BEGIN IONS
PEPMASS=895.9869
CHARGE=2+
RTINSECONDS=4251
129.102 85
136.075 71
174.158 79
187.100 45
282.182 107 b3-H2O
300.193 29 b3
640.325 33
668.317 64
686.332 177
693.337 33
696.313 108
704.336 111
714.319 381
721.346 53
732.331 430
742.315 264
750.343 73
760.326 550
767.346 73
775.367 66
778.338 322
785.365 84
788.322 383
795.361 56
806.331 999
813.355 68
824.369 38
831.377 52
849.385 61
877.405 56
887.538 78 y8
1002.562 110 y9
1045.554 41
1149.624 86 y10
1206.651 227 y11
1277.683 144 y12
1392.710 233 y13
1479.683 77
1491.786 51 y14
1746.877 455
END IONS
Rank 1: VSIVDAGFDSISLLQAR
Reliability: probable, 90%
Formula: C79H131N21O26
Calculated mass: 1789.9574 Da
Error: +1.0 ppm
Intensity explained: 16%
Bond coverage: 7 of 16
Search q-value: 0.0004
Residues whose order the peaks leave open: V1-I3, S10-R17

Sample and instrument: Proteolytic enzyme: trypsin.